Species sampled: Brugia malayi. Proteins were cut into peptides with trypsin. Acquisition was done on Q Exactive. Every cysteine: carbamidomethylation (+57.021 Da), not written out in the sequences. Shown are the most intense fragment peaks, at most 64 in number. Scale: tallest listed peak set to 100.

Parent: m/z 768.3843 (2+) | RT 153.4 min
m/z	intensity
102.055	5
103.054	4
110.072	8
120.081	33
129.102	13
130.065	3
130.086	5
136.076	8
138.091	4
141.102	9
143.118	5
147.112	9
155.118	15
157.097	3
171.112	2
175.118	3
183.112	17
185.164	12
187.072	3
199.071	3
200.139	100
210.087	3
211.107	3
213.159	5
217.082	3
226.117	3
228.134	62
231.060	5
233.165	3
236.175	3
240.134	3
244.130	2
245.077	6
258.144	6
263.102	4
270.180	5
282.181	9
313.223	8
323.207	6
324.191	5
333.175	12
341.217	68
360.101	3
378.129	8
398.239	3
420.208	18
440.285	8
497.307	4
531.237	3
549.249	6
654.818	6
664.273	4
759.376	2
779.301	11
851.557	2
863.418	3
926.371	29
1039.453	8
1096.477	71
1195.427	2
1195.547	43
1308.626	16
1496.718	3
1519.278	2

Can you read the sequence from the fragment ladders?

The precursor's neutral mass is 1534.754 Da, given m/z 768.3843 and charge 2+.

y ions, from the C-terminus, starting at water plus a proton (19.018):
y1 147.112: +128.094 = K
y? 333.175: +186.063 = perhaps W, or A + D, or E + G (order unknown)
y? 420.208: +87.033 = S
y? 549.249: +129.041 = E
y? 664.273: +115.024 = D
y? 779.301: +115.028 = D
y? 926.371: +147.070 = F
y? 1039.453: +113.082 = L/I
y? 1096.477: +57.024 = G
y? 1195.547: +99.070 = V
y? 1308.626: +113.079 = L/I
Intact peptide (MH+) less the final y ion: 227.14 = perhaps A + R, or L/I + N, or Q + V (order unknown)

Series: b; read from: N-terminus; start: a proton (1.007):
b2 228.134: +227.127 = perhaps A + R, or L/I + N, or Q + V (order unknown)
b3 341.217: +113.083 = L/I
b4 440.285: +99.068 = V
b5 497.307: +57.022 = G

Combined: <gap 227.127>LVGLFDDES<gap 186.063>K. These steps give only the mass of each gap. L stands for leucine or isoleucine, which have the same mass.

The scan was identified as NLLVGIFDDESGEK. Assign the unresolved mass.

NL weighs 227.127, for the gap of 227.127.
GE weighs 186.064, for the gap of 186.063.
Total: 1534.752 Da calculated, 1534.754 Da from the precursor.

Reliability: 0.99
Labelled peaks: 102.055 = immonium E | 120.081 = immonium F | 129.102 = y1-18 | 130.086 = y1-17 | 143.118 = int GI-28 | 147.112 = y1 | 157.097 = int VG | 171.112 = int GI | 185.164 = int LV-28 | 187.072 = int GE | 199.071 = int ES-18 | 200.139 = a2 | 211.107 = b2-17 | 213.159 = int LV | 217.082 = int ES | 228.134 = b2 | 231.060 = int DD | 245.077 = int DE | 258.144 = y2-18 | 263.102 = int FD | 270.180 = int LVG | 313.223 = a3 | 323.207 = b3-18 | 324.191 = b3-17 | 333.175 = y3 | 341.217 = b3 | 360.101 = int DDE | 378.129 = int FDD | 420.208 = y4 | 440.285 = b4 | 497.307 = b5 | 531.237 = y5-18 | 549.249 = y5 | 654.818 = y12^2 | 664.273 = y6 | 759.376 = precursor-18^2 | 779.301 = y7 | 926.371 = y8 | 1039.453 = y9 | 1096.477 = y10 | 1195.547 = y11 | 1308.626 = y12